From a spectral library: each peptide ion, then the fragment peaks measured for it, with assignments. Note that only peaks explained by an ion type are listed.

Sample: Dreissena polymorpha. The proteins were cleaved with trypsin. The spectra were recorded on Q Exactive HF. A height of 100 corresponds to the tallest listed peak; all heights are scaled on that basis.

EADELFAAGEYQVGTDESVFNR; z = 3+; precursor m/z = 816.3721
175.119 20 (y1),
183.076 4 (b2-H2O),
187.072 13 (int(AD)),
200.139 10 (int(QV-CO)),
201.087 3 (b2),
215.140 5 (int(EL-CO)),
217.082 3 (int(TD)),
228.134 10 (int(QV)),
233.166 3 (int(LF-CO)),
243.134 5 (int(EL)),
245.077 19 (int(DE)),
258.108 3 (int(AGE)),
261.159 4 (int(LF)),
292.129 21 (int(YQ)),
298.103 5 (b3-H2O),
316.114 10 (b3),
350.134 3 (int(GEY)),
358.161 13 (int(DEL)),
427.146 9 (b4-H2O),
436.232 18 (y3),
445.154 3 (b4),
535.300 5 (y4),
540.232 10 (b5-H2O),
558.242 4 (b5),
622.328 20 (y5),
687.298 5 (b6-H2O),
733.369 6 (y6-H2O),
751.374 29 (y6),
847.381 5 (b8),
866.398 12 (y7),
967.448 13 (y8),
1006.458 19 (y9-H2O),
1024.471 100 (y9),
1105.520 10 (y10-H2O),
1123.538 31 (y10)
Chance of being right: 0.99

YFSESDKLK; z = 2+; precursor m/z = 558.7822
84.045 5 (imm E-H2O),
84.081 36 (imm K-NH3),
86.097 30 (imm L/I),
102.056 4 (imm E),
120.081 46 (imm F),
129.102 47 (y1-H2O),
130.086 9 (y1-NH3),
136.076 100 (imm Y),
147.113 10 (y1),
217.083 4 (int(SE)),
244.130 5 (int(DK)),
260.196 4 (y2),
283.143 64 (a2),
311.139 10 (b2),
388.293 10 (y3),
419.141 4 (int(SESD)),
477.246 3 (y8^2),
590.351 11 (y5),
806.426 49 (y7),
953.493 13 (y8)
Chance of being right: 0.99